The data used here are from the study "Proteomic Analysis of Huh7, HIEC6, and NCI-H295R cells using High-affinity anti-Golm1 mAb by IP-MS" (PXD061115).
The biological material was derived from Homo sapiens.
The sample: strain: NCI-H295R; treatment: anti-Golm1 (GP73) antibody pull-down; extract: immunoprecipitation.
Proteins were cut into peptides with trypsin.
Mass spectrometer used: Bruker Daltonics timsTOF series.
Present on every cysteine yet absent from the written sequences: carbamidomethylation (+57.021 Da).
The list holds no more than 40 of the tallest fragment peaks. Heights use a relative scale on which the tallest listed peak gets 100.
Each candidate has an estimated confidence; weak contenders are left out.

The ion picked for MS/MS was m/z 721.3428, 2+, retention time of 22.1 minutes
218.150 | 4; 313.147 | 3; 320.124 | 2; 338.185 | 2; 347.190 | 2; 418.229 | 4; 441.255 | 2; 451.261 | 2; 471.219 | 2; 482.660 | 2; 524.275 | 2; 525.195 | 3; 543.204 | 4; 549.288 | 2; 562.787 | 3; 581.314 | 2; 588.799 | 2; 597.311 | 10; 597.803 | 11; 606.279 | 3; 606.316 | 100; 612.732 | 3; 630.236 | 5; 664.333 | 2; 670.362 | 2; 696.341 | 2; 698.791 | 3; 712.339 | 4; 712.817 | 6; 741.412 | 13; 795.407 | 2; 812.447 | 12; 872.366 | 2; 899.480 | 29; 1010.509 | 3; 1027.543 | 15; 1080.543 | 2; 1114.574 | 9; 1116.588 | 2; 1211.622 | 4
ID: DDPSQSAN(-17.03)LLAEAK 70%
Annotation: 218.150 y(2); 347.190 y(3); 418.229 y(4); 471.219 int(PSQSA); 525.195 b(5)-H2O; 543.204 b(5); 597.311 y(12)-H2O^2; 597.803 y(12)-NH3^2; 606.316 y(12)^2; 630.236 b(6); 712.339 parent-H2O^2; 741.412 y(7); 812.447 y(8); 899.480 y(9); 1010.509 y(10)-NH3; 1027.543 y(10); 1114.574 y(11); 1211.622 y(12)